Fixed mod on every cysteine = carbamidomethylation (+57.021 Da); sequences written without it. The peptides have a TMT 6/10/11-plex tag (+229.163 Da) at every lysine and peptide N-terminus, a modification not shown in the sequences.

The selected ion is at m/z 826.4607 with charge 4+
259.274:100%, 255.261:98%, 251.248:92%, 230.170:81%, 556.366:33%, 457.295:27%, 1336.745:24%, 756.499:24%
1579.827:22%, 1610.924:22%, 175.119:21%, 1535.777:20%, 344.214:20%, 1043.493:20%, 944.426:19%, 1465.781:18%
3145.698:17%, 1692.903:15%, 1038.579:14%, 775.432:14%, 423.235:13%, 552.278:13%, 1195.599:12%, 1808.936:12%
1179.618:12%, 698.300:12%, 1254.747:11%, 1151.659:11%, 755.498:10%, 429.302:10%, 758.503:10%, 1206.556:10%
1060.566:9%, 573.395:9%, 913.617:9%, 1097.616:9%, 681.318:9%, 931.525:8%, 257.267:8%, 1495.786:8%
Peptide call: NLVKPEDQLDLNEGQLKEEFTR - 99%
Modifications: only the fixed ones | Chemical formula: C137[13C]12H243N34[15N]3O46 | Calculated mass: 3301.8127 Da | Precursor mass error: +0.3 ppm | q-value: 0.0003 | Protein: Dynein intermediate chain 1, axonemal (MGAL_10B006669, A0A8B6GJK9) | Location: 50-71 | Organism: Mytilus galloprovincialis | Order taken from the database: P5-D7, Q8-D10, G14-Q15, F20-T21
Peaks accounted for: 175.119 [y1], 230.170 [intact tag], 344.214 [b1], 423.235 [y3], 429.302 [a2], 457.295 [b2], 552.278 [y4], 556.366 [b3], 681.318 [y5], 698.300 [int(PEDQLD)], 913.617 [b4], 1038.579 [y6], 1151.659 [y7], 1195.599 [y18++], 1254.747 [b7], 1336.745 [y9], 1465.781 [y10], 1579.827 [y11], 1610.924 [b10], 1692.903 [y12]

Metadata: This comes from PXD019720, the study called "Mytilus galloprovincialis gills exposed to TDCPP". Species: Mytilus galloprovincialis. Protease for the digest: trypsin. Note that the instrument was LTQ Orbitrap Elite.